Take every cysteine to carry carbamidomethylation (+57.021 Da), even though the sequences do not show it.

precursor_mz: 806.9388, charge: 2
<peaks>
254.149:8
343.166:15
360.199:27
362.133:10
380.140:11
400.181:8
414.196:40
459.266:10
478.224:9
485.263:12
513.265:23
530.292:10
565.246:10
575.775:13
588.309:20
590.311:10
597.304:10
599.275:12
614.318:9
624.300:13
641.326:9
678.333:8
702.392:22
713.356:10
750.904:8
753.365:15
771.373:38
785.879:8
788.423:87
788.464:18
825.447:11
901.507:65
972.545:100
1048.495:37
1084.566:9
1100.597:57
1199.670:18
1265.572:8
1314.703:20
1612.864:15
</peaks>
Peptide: LGQDVQALSLEVQGR
ID confidence: 0.99
Could also be: none found
Mods: none | Stretches of unproven order: L1-Q3, S9-L10, Q13-R15
Identified fragments:
360.199: y3
400.181: int(GQDV)
414.196: b4
459.266: y4
513.265: b5
588.309: y5
624.300: b6-NH3
641.326: b6
788.423: y7
825.447: b8
901.507: y8
972.545: y9
1100.597: y10
1199.670: y11
1314.703: y12
1612.864: precursor

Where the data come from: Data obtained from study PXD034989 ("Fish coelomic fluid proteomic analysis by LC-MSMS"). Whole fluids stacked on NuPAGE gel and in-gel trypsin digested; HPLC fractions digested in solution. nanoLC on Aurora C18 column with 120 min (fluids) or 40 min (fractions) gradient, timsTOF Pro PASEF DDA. Digestion of the proteins employed trypsin. Instrument | timsTOF Pro.